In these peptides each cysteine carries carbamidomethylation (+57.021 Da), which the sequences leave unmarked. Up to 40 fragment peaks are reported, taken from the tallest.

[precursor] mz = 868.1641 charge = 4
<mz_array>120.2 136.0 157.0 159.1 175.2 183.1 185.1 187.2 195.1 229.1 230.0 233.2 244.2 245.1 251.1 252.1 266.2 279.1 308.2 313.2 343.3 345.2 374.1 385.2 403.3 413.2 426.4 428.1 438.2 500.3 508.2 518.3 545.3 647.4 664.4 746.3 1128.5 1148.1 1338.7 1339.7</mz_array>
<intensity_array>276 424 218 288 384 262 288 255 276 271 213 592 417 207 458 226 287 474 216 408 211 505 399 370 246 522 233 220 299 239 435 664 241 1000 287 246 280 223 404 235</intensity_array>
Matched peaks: Imm-F at 120.2 | Imm-Y at 136.0 | y1-H2O at 157.0 | y1 at 175.2 | y2-NH3 at 229.1 | a2 at 251.1 | b2 at 279.1 | y4 at 508.2 | y18^3 at 647.4 | y10 at 1128.5 | y22^2 at 1148.1 | y12 at 1338.7 | y12 13C at 1339.7
Candidate: MFVQDM[Oxidation]FPYPSGDGLHVGHPLGYIATDVYAR
ID confidence: possible

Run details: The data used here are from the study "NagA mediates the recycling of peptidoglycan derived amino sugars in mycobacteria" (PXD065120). Origin (species): Mycolicibacterium smegmatis. Protease used: trypsin. Instrument | Orbitrap Fusion. Fragment masses are of low resolution, good to about 0.5 m/z.